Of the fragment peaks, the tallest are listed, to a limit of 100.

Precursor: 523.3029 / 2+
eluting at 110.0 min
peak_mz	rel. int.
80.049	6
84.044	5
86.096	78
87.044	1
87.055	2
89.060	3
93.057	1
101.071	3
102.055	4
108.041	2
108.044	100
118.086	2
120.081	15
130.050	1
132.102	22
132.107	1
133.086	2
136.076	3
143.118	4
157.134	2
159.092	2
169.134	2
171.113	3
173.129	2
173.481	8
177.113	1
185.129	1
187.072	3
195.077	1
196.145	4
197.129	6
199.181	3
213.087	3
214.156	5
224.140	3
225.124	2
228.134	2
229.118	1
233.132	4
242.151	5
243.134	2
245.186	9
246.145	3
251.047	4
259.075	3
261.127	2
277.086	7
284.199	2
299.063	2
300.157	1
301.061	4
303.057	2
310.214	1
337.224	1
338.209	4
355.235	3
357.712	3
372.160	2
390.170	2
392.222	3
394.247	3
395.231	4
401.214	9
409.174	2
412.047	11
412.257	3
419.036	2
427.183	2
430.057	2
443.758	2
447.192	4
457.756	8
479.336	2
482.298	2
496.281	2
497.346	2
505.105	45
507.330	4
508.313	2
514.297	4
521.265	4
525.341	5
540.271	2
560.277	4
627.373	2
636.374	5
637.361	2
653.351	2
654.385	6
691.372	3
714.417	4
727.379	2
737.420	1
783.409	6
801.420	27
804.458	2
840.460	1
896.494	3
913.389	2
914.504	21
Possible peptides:
1) QLLGLEM[Oxidation]LL | very high, 99%
Molecular formula: C47H84N10O14S | Mass error: +2.2 ppm | Matched intensity: 49% | Bonds covered: 7 of 8 | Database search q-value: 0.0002 | Source protein: Telomere-associated protein RIF1 (RIF1, Q5UIP0) | Stretches of unproven order: Q1-L2
Labelled peaks: 84.044 is imm. E-H2O, 86.096 is imm. L/I, 101.071 is a1, 102.055 is imm. E, 132.102 is y1, 143.118 is int. LG-CO, 171.113 is int. LG, 214.156 is a2, 224.140 is b2-H2O, 225.124 is b2-NH3, 233.132 is int. M[Oxidation]L-CO, 242.151 is b2, 243.134 is int. LE, 245.186 is y2, 259.075 is int. EM[Oxidation]-H2O, 261.127 is int. M[Oxidation]L, 277.086 is int. EM[Oxidation], 284.199 is int. LLG, 300.157 is int. GLE, 337.224 is b3-H2O, 338.209 is b3-NH3, 355.235 is b3, 372.160 is int. LEM[Oxidation]-H2O, 390.170 is int. LEM[Oxidation], 392.222 is y3, 394.247 is b4-H2O, 395.231 is b4-NH3, 412.257 is b4, 447.192 is int. GLEM[Oxidation], 497.346 is a5, 507.330 is b5-H2O, 508.313 is b5-NH3, 514.297 is precursor-H2O^2, 521.265 is y4, 525.341 is b5, 627.373 is y6-CH4SO, 636.374 is b6-H2O, 637.361 is b6-NH3, 654.385 is b6, 691.372 is y6, 737.420 is b7-CH4SO, 783.409 is b7-H2O, 801.420 is b7, 804.458 is y7, 896.494 is b8-H2O, 914.504 is b8

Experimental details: The sample under study is from Homo sapiens. Recorded for this sample: run type: fraction series; strain: SK-N-MC expressing HLA-A*02:01; material: cells; health: Ewing sarcoma; treatment: interferon gamma; dose: 100 IU/mL; time: 24 h; extract: HLA class I peptides (bb7.2 immunoprecipitation); fraction: 5. Protease: none. Spectra were acquired by HCD fragmentation; the instrument was Orbitrap Fusion.